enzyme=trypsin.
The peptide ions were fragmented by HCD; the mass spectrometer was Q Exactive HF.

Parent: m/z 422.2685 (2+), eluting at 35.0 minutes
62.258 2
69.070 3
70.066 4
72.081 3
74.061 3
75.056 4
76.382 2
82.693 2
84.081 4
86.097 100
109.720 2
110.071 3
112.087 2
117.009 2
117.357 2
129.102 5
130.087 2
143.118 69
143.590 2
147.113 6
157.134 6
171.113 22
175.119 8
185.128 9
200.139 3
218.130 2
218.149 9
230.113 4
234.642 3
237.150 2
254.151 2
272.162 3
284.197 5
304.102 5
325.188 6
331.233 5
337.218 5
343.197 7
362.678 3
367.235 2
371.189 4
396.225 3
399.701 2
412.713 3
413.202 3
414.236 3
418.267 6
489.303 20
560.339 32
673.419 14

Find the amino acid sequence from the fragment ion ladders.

The precursor sits at m/z 422.2685 with charge 2+, so the neutral mass is 842.522 Da.

y-ion series, C-terminus onward, starting at 19.018 (water plus a proton):
y1 147.113: +128.095 = K
y2 218.149: +71.036 = A
y3 331.233: +113.084 = L/I
y4 418.267: +87.034 = S
y5 489.303: +71.036 = A
y6 560.339: +71.036 = A
y7 673.419: +113.080 = L/I
Subtract the last y ion from the whole peptide (MH+): 170.11 = possibly A + V, or G + L/I

b ladder as read from the N-terminus, with a proton (1.007) as the base:
b2 171.113: +170.106 = possibly A + V, or G + L/I
b3 284.197: +113.084 = L/I

Result: [170.106 Da]LAASLAK, incomplete where a mass is shown. Leu and Ile weigh the same, so both are written L.

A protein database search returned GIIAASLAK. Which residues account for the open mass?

GI weighs 170.106, for the gap of 170.106.
The whole peptide comes to 842.523 Da, against 842.522 measured.

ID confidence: 99%
Marked peaks: Imm-K-NH3 = 84.081 | Imm-L/I = 86.097 | y1-H2O = 129.102 | y1-NH3 = 130.087 | a2 = 143.118 | y1 = 147.113 | int(IA-CO) = 157.134 | b2 = 171.113 | int(IA) = 185.128 | y2-H2O = 200.139 | y2 = 218.149 | int(AAS) = 230.113 | y6-NH3++ = 272.162 | b3 = 284.197 | y3 = 331.233 | y7++ = 337.218 | int(IAAS) = 343.197 | y4 = 418.267 | y5 = 489.303 | y6 = 560.339 | y7 = 673.419